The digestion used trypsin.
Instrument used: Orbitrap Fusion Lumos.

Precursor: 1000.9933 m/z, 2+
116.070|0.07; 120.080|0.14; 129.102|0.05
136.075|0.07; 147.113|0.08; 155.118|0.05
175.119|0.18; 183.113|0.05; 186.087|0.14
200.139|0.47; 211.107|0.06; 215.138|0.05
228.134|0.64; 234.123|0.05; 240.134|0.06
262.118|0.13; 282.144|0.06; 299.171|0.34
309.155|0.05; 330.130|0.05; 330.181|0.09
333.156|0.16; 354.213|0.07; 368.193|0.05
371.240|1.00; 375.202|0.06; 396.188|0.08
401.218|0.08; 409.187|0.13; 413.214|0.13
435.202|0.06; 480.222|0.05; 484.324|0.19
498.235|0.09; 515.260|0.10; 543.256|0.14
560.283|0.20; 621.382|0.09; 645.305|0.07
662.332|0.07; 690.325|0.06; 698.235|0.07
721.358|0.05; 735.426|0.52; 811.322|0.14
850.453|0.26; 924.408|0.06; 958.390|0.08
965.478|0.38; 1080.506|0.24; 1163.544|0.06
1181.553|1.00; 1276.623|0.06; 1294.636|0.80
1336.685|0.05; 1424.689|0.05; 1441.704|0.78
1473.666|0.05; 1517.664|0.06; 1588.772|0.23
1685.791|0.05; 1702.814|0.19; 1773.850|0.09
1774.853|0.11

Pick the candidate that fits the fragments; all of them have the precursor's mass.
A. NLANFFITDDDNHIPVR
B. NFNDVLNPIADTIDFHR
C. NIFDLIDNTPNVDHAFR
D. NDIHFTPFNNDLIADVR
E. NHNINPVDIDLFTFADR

Option A.

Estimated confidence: very strong, 99%
Labelled peaks: 175.119 = y1 | 371.240 = y3 | 484.324 = y4 | 621.382 = y5 | 735.426 = y6 | 850.453 = y7 | 965.478 = y8 | 1080.506 = y9 | 1181.553 = y10 | 1294.636 = y11 | 1441.704 = y12 | 721.358 = y12^2 | 1588.772 = y13 | 1702.814 = y14 | 1773.850 = y15 | 228.134 = b2 | 299.171 = b3 | 413.214 = b4 | 560.283 = b5 | 1517.664 = b13 | 354.213 = y3-NH3 | 1163.544 = y10-H2O | 1276.623 = y11-H2O | 1424.689 = y12-NH3 | 1685.791 = y14-NH3 | 211.107 = b2-NH3 | 282.144 = b3-NH3 | 396.188 = b4-NH3 | 543.256 = b5-NH3 | 690.325 = b6-NH3 | 200.139 = a2 | 186.087 = internal AN | 215.138 = internal IT | 234.123 = internal NF-CO | 262.118 = internal NF | 333.156 = internal ANF | 409.187 = internal NFF | 480.222 = internal ANFF | 120.080 = immonium F | 1774.853 = y15 13C